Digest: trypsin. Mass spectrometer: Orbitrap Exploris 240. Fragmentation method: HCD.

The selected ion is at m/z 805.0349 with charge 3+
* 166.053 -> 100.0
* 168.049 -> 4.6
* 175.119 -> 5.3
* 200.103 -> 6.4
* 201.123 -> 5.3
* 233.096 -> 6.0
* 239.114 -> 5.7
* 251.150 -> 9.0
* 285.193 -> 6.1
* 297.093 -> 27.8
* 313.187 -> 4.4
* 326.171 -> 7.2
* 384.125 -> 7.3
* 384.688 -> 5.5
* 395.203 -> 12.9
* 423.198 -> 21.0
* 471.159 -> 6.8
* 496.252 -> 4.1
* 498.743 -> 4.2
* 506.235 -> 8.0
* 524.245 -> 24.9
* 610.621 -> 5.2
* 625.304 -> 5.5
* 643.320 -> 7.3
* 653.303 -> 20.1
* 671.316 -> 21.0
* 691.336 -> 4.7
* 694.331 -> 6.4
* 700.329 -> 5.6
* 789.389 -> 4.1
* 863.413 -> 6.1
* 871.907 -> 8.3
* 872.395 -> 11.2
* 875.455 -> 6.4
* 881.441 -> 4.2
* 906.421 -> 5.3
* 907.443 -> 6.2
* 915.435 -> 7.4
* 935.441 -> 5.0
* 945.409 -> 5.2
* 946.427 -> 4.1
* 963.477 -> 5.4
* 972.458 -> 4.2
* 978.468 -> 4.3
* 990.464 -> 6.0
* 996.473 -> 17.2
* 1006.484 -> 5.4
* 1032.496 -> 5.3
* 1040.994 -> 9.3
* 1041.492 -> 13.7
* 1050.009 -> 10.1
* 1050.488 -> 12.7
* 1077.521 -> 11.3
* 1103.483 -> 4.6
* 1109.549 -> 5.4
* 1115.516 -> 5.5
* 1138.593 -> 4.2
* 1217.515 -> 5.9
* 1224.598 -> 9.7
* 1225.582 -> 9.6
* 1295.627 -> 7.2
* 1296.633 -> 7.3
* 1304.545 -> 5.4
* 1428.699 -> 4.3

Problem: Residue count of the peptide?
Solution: Its length is 22 residues.

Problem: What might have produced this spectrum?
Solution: GDIHTFPLDLSNSAHHSLSSMM(ox) (prob. 95%) or GDIHTFPLDLSNSAHHSLSSM(ox)M (prob. 5%)

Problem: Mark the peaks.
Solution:
166.053  y1
297.093  y2
384.125  y3
471.159  y4
945.409  y8
1103.483  y10
1217.515  y11
1304.545  y12
423.198  b4
524.245  b5
671.316  b6
384.688  b7²⁺
881.441  b8
996.473  b9
498.743  b9²⁺
1109.549  b10
871.907  b16²⁺
915.435  b17²⁺
233.096  y2-CH4SO
506.235  b5-H2O
653.303  b6-H2O
978.468  b9-H2O
863.413  b16-NH3²⁺
906.421  b17-H2O²⁺
963.477  b18-NH3²⁺
1006.484  b19-H2O²⁺
1050.009  b20-H2O²⁺
1050.488  b20-NH3²⁺
1115.516  b21-H2O²⁺
395.203  a4
496.252  a5
643.320  a6
201.123  LS internal
239.114  HT internal
251.150  IH internal
326.171  PLD internal

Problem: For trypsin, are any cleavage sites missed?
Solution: No missed sites.